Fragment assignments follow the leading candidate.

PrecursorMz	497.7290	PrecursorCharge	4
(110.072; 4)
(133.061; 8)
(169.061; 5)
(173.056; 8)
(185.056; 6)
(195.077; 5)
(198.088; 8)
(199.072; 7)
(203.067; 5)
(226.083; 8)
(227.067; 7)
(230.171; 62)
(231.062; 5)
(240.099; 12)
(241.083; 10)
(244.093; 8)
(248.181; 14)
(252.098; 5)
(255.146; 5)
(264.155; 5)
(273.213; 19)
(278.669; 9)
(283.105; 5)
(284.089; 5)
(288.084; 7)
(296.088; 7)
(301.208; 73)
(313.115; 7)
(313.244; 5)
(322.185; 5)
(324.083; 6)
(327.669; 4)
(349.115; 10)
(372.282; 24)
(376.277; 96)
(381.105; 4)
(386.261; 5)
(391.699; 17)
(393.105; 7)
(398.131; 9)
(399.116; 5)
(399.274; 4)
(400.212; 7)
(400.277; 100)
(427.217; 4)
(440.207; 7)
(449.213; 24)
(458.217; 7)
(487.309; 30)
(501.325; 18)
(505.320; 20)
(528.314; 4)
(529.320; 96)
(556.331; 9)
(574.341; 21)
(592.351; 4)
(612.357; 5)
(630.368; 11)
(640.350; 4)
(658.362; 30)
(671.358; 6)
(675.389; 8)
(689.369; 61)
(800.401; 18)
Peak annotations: 376.277 is y1; 505.320 is y2; 301.208 is b1; 400.277 is b2; 529.320 is b3; 658.362 is b4; 487.309 is y2-H2O; 574.341 is y3-H3PO4; 689.369 is y4-H3PO4; 640.350 is b4-H2O; 273.213 is a1; 372.282 is a2; 501.325 is a3; 630.368 is a4; 173.056 is internal GD; 203.067 is internal DD-CO; 231.062 is internal DD; 244.093 is internal DQ; 288.084 is internal GDD; 230.171 is whole tag
Rank 1: [TMT6plex]-AVEEQGDDQDS[Phospho]EK[TMT6plex]
Chance of being right: 99%
Precursor error: +2.2 ppm
Cleavages seen: 6 of 12
Neutral mass: 1986.887 Da

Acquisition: The origin of the sample is Mus musculus. Islet proteins digested, TMT labeled, sequential TiO2 enrichment of phosphopeptides and formerly sialylated N-linked glycopeptides; LC-MS/MS on Orbitrap Fusion Lumos and Q Exactive HF.